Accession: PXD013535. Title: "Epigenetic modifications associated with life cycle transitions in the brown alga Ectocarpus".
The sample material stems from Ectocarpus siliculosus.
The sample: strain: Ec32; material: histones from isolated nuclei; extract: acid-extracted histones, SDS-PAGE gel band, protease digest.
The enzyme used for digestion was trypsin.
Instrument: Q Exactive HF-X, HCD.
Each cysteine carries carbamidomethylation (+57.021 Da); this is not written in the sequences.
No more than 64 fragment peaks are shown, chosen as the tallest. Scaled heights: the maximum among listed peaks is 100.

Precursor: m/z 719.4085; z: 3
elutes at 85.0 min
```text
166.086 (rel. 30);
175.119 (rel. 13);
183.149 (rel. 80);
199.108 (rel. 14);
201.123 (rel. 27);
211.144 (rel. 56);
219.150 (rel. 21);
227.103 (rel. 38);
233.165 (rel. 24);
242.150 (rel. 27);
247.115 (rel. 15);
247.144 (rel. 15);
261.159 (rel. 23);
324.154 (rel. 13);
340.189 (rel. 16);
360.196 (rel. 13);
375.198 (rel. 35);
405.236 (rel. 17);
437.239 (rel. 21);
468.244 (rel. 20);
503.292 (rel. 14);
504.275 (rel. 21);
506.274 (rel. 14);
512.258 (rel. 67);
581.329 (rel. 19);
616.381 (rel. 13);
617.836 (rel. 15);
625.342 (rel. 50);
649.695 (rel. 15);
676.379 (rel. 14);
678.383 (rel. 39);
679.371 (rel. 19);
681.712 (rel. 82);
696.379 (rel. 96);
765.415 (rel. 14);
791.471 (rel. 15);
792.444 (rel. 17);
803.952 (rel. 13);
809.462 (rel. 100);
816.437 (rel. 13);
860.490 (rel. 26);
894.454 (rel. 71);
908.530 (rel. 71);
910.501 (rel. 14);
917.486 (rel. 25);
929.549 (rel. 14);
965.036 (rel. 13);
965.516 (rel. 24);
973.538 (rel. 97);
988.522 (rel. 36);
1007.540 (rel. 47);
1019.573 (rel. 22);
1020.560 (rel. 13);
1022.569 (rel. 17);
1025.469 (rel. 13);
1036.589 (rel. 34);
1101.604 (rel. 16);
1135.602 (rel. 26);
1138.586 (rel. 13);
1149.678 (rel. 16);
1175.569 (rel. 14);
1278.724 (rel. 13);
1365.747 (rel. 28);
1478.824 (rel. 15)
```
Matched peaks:
261.159: y2 +NK
375.198: y3 +N
512.258: y4 +H
625.342: y5 +L
696.379: y6 +A
809.462: y7 +L
405.236: y7²⁺
908.530: y8 +V
1036.589: y9 +Q
1149.678: y10 +L
1278.724: y11 +E
1365.747: y12 +S
1478.824: y13 +L
803.952: y15²⁺ +GA
860.490: y16²⁺ +L
973.538: y18²⁺ +PE
681.712: y19³⁺ +P
211.144: b2 +IP
437.239: b4 +PE
678.383: b7 +LGA
791.471: b8 +L
1007.540: b10 +SE
183.149: a2
199.108: int. PE-CO
201.123: int. LS
227.103: int. PE
242.150: int. LQ
324.154: int. PPE
340.189: int. PEL
468.244: int. PELGA
581.329: int. PELGAL
Best match: IPPELGALSELQVLALHNNK (confidence 99%)
Modified residues: none
Mass error: +1.7 ppm
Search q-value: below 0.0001
Measured neutral mass: 2155.204 Da
Residues whose order the peaks leave open: P3-E4, G6-A7, N19-K20